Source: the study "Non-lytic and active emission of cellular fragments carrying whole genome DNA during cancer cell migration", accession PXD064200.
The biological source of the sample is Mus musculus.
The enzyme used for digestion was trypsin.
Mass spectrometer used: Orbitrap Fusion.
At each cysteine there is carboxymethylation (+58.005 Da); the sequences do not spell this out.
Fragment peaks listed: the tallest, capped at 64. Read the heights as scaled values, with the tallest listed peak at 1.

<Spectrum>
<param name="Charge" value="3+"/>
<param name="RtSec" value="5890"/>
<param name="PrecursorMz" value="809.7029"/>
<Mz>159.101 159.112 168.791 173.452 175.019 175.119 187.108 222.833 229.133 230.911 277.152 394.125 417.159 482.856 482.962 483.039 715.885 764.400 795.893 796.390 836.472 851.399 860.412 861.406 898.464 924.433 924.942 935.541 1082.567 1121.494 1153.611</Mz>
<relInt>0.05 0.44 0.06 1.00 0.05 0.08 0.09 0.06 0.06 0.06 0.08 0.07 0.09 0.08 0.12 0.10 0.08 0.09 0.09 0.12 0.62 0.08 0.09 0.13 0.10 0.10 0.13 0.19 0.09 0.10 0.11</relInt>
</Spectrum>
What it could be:
#1 SVDDYQECYLAM(ox)VPSHAVVAR [0.99]
Formula: C104H159N27O36S2
Matched intensity: 55%
Cleavages seen: 10 of 20
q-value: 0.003
Source protein: Serotransferrin (TF, Q29443)
Protein's organism: Bos taurus
Stretches of unproven order: S1-V2, C8-L10, P14-A20
Peak labels: a_2 = 159.112, y_1 = 175.119, b_2 = 187.108, y_2-NH3 = 229.133, YL internal = 277.152, DDY internal = 394.125, b_4 = 417.159, y_14(2+) = 795.893, y_14(2+) isotope = 796.390, y_8 = 836.472, y_15-H2O(2+) = 851.399, y_15(2+) = 860.412, y_16(2+) = 924.433, y_16(2+) isotope = 924.942, y_9 = 935.541, y_10 = 1082.567, y_11 = 1153.611